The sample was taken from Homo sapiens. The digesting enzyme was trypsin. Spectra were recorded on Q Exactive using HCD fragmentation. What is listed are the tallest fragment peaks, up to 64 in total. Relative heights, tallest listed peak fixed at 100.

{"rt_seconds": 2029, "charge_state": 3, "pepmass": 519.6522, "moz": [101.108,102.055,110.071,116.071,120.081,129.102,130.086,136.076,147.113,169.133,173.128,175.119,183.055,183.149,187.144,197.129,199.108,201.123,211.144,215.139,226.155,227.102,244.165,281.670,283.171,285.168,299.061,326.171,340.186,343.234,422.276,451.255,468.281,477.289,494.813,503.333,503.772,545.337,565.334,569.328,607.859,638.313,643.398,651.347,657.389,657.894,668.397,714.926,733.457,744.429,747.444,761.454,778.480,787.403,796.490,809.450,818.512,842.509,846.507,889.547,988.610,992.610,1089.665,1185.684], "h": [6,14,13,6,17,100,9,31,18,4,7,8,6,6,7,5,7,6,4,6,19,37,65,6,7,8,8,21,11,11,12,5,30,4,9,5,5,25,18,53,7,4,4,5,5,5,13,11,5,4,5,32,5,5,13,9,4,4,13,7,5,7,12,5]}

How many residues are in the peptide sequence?
The peptide is 14 residues long.

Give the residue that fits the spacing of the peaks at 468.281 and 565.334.
Between the peaks lies a gap of 97.053, matching proline (P), for which the residue mass is 97.053.

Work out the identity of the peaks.
147.113: y1 +K
244.165: y2 +P
343.234: y3 +V
569.328: y5 +PE
285.168: y5 2+
668.397: y6 +V
796.490: y7 +K
992.610: y9 +PV
1089.665: y10 +P
545.337: y10 2+
714.926: y13 2+ +PEL
226.155: b2 +KP
468.281: b4 +EL
565.334: b5 +P
283.171: b5 2+
761.454: b7 +PV
889.547: b8 +K
988.610: b9 +V
494.813: b9 2+
607.859: b11 2+ +PE
657.389: b12 2+ +V
129.102: y1-H2O
130.086: y1-NH3
778.480: y7-H2O
451.255: b4-NH3
744.429: b7-NH3
101.108: a1
733.457: a7
169.133: int(PV-CO)
183.149: int(LP-CO)
197.129: int(PV)
199.108: int(PE-CO)
211.144: int(LP)
227.102: int(PE)
326.171: int(VPE)
340.186: int(PEL)
422.276: int(PPVK)
102.055: imm. E
657.894: b12 2+ iso1

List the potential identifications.
* KPELPPVKVPEVPK - very strong

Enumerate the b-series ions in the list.
b2, b4, b5, b7, b8, b9, b11 and b12.